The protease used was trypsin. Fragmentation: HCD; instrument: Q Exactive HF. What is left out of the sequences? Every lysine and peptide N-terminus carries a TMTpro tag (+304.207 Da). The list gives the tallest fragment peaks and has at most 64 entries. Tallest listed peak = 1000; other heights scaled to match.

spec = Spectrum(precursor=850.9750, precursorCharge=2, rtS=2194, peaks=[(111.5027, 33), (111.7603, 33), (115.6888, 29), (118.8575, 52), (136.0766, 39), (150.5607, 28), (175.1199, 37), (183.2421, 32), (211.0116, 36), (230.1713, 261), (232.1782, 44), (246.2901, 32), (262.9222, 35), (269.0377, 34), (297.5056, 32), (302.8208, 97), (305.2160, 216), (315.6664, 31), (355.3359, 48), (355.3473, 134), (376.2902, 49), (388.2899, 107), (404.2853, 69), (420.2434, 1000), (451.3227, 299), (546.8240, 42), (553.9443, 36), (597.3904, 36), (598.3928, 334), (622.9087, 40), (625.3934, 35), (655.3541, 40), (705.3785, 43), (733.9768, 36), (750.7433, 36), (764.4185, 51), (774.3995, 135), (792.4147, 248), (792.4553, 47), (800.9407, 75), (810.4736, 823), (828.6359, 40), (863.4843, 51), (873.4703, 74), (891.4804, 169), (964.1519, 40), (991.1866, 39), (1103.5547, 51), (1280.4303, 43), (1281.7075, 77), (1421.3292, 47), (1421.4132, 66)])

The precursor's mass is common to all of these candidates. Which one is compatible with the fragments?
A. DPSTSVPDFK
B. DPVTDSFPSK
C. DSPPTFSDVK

Answer: A (DPSTSVPDFK). Looking at matched b and y ions, we get 9 for A, 3 for B and 3 for C.

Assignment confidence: almost certain, 99%
Ions assigned:
m/z 451.3227: y1
m/z 598.3928: y2
m/z 810.4736: y4
m/z 1281.7075: y9
m/z 420.2434: b1
m/z 705.3785: b4
m/z 792.4147: b5
m/z 891.4804: b6
m/z 1103.5547: b8
m/z 792.4553: y4-18
m/z 774.3995: b5-18
m/z 873.4703: b6-18
m/z 764.4185: a5
m/z 863.4843: a6
m/z 305.2160: whole tag